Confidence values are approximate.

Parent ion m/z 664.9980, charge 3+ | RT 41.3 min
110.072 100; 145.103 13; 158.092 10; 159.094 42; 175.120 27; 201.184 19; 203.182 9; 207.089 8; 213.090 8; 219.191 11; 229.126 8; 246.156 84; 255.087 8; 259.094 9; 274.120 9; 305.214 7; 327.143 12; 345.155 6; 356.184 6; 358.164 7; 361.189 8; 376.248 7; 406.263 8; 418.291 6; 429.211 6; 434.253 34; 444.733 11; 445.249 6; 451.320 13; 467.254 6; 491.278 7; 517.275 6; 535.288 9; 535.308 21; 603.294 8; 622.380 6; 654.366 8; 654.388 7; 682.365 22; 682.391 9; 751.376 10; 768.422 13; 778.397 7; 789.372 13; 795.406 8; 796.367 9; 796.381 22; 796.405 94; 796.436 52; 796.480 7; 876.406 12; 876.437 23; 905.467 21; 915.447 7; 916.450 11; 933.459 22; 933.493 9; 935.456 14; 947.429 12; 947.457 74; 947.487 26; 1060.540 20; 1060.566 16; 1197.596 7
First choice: (itraq8)-ETFNHLASWLEDAR, probability 99%
Molecular formula: C82[13C]7H133N24[15N]O27
Calculated monoisotopic mass: 1992.0008 Da
Precursor error: -14.3 ppm
Matched intensity: 61%
Cleavages seen: 10 of 13
Observed mass: 1991.972 Da
Matched peaks:
110.072	Imm-H
796.405	b4
246.156	y2
947.457	y8
159.094	Imm-W
434.253	b1
175.120	y1
682.365	b3
933.459	b5
535.308	b2
1060.540	y9
768.422	a4
327.143	int. ASW-H2O
876.406	y7
916.450	b5-NH3
158.092	y1-NH3
274.120	int. SW
361.189	y3
406.263	a1
654.366	a3
229.126	y2-NH3
915.447	b5-H2O
305.214	whole tag
1197.596	y10
778.397	b4-H2O
345.155	int. ASW
429.211	int. WLE

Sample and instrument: This one is from Arachis hypogaea. Recorded for this sample: run type: fraction series; material: shell; extract: high-pH reversed-phase peptide fraction; itraq channels: mixed treatment conditions. The proteins were cleaved with trypsin. The spectra were recorded on TripleTOF 5600.